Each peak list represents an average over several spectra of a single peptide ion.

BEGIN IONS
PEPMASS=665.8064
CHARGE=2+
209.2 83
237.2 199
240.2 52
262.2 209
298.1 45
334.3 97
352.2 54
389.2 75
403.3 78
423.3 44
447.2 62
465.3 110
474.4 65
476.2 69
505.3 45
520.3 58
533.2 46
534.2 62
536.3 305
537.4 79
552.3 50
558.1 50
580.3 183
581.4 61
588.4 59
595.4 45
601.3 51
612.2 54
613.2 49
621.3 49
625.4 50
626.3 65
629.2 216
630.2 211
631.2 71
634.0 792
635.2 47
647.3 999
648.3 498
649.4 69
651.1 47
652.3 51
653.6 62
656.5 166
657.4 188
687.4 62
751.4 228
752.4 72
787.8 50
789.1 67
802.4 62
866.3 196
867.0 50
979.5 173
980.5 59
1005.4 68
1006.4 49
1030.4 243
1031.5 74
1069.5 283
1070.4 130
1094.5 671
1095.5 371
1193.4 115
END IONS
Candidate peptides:
* HVDIDVQM(+15.99)DSR	near certain
Modifications: oxidation on M8; Molecular formula: C53H87N17O21S; Source protein: Uncharacterized ABC transporter ATP-binding protein C29A3.09c (SPBC29A3.09c, O59672); Protein positions: 536-546; Organism: Schizosaccharomyces pombe; Stretches of unproven order: Q7-D9, S10-R11
Fragment ions: 262.2 = y2 | 652.3 = y5 | 751.4 = y6 | 866.3 = y7 | 979.5 = y8 | 1094.5 = y9 | 1193.4 = y10 | 237.2 = b2 | 352.2 = b3 | 465.3 = b4 | 580.3 = b5 | 1069.5 = b9 | 334.3 = b3-18 | 447.2 = b4-18 | 209.2 = a2 | 552.3 = a5 | 581.4 = b5 isotope | 752.4 = y6 isotope | 980.5 = y8 isotope | 1070.4 = b9 isotope | 1095.5 = y9 isotope

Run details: The sample comes from Schizosaccharomyces pombe. Ions fragmented via CID. Expect fragment mass errors of up to 0.5 m/z.